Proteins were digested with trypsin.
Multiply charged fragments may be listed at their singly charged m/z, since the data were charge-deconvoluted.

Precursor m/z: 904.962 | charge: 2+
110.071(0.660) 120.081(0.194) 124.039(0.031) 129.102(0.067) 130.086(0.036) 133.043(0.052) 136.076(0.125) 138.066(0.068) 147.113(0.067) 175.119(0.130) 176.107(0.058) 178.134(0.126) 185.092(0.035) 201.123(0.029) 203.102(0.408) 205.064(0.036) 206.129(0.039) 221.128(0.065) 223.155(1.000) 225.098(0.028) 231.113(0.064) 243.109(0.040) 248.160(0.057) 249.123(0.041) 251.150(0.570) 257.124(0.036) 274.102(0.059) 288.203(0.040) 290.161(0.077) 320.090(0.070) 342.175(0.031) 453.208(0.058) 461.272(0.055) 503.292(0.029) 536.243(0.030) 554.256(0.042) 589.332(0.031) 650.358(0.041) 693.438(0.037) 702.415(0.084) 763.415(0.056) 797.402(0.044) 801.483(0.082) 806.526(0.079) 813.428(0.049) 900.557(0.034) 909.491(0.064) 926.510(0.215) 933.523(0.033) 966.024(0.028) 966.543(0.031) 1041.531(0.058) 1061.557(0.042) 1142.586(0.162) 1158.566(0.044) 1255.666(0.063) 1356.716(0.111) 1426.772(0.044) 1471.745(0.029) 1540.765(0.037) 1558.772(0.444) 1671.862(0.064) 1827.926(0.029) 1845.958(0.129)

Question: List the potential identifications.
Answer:
  HISDTITDLYFTVQR | confident

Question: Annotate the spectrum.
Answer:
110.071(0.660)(imm(H)) 120.081(0.194)(imm(F)) 124.039(0.031)(unassigned) 129.102(0.067)(unassigned) 130.086(0.036)(unassigned) 133.043(0.052)(unassigned) 136.076(0.125)(imm(Y)) 138.066(0.068)(unassigned) 147.113(0.067)(unassigned) 175.119(0.130)(y1) 176.107(0.058)(unassigned) 178.134(0.126)(unassigned) 185.092(0.035)(unassigned) 201.123(0.029)(int. IS) 203.102(0.408)(unassigned) 205.064(0.036)(unassigned) 206.129(0.039)(unassigned) 221.128(0.065)(int. FT-CO) 223.155(1.000)(a2) 225.098(0.028)(unassigned) 231.113(0.064)(int. FT-H2O) 243.109(0.040)(unassigned) 248.160(0.057)(unassigned) 249.123(0.041)(int. FT) 251.150(0.570)(b2) 257.124(0.036)(unassigned) 274.102(0.059)(unassigned) 288.203(0.040)(unassigned) 290.161(0.077)(unassigned) 320.090(0.070)(unassigned) 342.175(0.031)(unassigned) 453.208(0.058)(b4) 461.272(0.055)(unassigned) 503.292(0.029)(y4) 536.243(0.030)(b5-H2O) 554.256(0.042)(b5) 589.332(0.031)(unassigned) 650.358(0.041)(y5) 693.438(0.037)(unassigned) 702.415(0.084)(unassigned) 763.415(0.056)(unassigned) 797.402(0.044)(unassigned) 801.483(0.082)(unassigned) 806.526(0.079)(unassigned) 813.428(0.049)(y6) 900.557(0.034)(unassigned) 909.491(0.064)(y7-NH3) 926.510(0.215)(y7) 933.523(0.033)(unassigned) 966.024(0.028)(unassigned) 966.543(0.031)(unassigned) 1041.531(0.058)(y8) 1061.557(0.042)(unassigned) 1142.586(0.162)(y9) 1158.566(0.044)(unassigned) 1255.666(0.063)(y10) 1356.716(0.111)(y11) 1426.772(0.044)(unassigned) 1471.745(0.029)(y12) 1540.765(0.037)(y13-H2O) 1558.772(0.444)(y13) 1671.862(0.064)(y14) 1827.926(0.029)(unassigned) 1845.958(0.129)(unassigned)

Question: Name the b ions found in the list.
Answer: b2, b4 and b5.